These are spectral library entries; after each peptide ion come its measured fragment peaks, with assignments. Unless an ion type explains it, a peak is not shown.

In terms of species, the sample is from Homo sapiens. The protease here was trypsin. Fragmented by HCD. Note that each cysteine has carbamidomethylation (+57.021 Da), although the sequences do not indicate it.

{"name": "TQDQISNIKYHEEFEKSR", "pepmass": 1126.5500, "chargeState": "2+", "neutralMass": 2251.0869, "mz_array": [101.072,136.076,175.119,202.083,230.114,244.094,262.151,327.128,345.140,357.180,372.150,390.245,473.198,519.289,568.271,586.282,666.360,795.399,900.441,924.441,945.969,1011.994,1044.465,1061.502,1224.565,1352.662,1465.743,1666.829], "intensity_array": [7,13,38,17,81,47,19,7,40,12,7,41,50,14,13,18,26,39,7,41,18,13,14,98,100,85,15,55], "assignment": ["immonium Q","immonium Y","y1","internal-SN","b2","internal-QD","y2","b3-H2O","b3","internal-DQI","internal-QDQ","y3","b4","y4","b5-H2O","b5","y5","y6","b8","y7","y15-NH3^2","y16^2","y8-NH3","y8","y9","y10","y11","y13"]}
Match probability: 99%

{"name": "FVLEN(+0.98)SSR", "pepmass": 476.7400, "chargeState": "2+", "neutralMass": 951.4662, "mz_array": [120.081,175.119,213.159,215.139,219.149,243.134,247.144,349.183,360.227,447.185,464.209,575.242,576.231,593.254,688.327,706.338,805.398], "intensity_array": [64,5,2,7,91,6,34,35,2,3,38,5,1,37,2,100,8], "assignment": ["immonium F","y1","internal-VL","internal-LE-CO","a2","internal-LE","b2","y3","b3","y4-NH3","y4","y5-H2O","y5-NH3","y5","y6-H2O","y6","y7"]}
Match probability: 99%